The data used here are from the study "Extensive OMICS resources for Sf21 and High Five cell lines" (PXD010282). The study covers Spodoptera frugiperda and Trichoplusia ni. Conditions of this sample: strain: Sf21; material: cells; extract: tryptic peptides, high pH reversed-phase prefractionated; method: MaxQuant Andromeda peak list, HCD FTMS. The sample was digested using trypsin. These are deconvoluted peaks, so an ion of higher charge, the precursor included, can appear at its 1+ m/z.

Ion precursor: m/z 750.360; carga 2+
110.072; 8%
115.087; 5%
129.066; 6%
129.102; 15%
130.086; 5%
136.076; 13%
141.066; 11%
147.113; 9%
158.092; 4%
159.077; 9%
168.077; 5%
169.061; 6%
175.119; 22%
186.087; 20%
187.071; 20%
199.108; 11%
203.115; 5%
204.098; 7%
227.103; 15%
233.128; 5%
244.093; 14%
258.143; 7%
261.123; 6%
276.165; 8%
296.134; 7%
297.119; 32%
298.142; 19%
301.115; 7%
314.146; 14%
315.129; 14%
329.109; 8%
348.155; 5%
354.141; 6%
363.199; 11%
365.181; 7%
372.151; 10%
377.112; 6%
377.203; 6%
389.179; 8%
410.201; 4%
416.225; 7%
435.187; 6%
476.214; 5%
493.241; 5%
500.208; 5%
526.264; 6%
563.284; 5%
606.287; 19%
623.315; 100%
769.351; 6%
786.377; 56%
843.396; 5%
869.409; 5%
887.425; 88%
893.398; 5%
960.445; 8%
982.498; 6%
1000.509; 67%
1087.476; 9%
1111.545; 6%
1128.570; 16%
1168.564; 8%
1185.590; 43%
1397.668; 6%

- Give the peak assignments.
    175.12 y1
  276.17 y2
  363.20 y3
  526.26 y4
  623.32 y5
  786.38 y6
  887.43 y7
  1000.51 y8
  1128.57 y9
  1185.59 y10
  187.07 b2
  315.13 b3
  372.15 b4
  500.21 b5
  158.09 y1-NH3
  606.29 y5-NH3
  769.35 y6-NH3
  869.41 y7-H2O
  982.50 y8-H2O
  1111.55 y9-NH3
  1168.56 y10-NH3
  169.06 b2-H2O
  297.12 b3-H2O
  354.14 b4-H2O
  159.08 a2
  186.09 internal-QG
  233.13 internal-YP-CO
  244.09 internal-DQ
  261.12 internal-YP
  301.12 internal-DQG
  314.15 internal-QGQ
  348.16 internal-PYS
  136.08 imm. Y

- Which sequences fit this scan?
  {"ADQGQLTYPYSTR": 0.99}

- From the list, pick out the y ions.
  y1, y2, y3, y4, y5, y6, y7, y8, y9 and y10.